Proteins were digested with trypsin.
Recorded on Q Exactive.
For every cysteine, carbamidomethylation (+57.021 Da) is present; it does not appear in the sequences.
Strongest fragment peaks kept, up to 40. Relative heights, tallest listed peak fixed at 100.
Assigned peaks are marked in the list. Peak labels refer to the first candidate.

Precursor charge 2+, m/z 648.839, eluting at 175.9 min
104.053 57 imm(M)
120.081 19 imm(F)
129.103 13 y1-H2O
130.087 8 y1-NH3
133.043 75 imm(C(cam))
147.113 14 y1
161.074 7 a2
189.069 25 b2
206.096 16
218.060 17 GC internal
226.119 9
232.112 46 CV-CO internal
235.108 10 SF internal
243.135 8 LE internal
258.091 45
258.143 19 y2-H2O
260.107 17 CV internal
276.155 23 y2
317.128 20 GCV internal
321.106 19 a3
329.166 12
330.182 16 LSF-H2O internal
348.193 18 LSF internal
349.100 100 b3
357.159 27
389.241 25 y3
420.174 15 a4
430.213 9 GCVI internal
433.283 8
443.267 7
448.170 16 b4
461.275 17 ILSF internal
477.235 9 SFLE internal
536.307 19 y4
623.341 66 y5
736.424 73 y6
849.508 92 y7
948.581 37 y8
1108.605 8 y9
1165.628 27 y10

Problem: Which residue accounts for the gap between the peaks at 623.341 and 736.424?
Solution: A residue mass of 113.084, that of leucine or isoleucine (L/I), matches the observed gap of 113.083.

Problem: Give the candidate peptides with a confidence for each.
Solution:
- MGCVILSFLEK, 99%

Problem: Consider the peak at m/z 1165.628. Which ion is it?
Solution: Assignment for m/z 1165.628: y10, i.e. the last 10 residues (GCVILSFLEK), charge 1+.

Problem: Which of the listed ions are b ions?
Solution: b2, b3 and b4.

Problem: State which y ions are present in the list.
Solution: y1, y2, y3, y4, y5, y6, y7, y8, y9 and y10.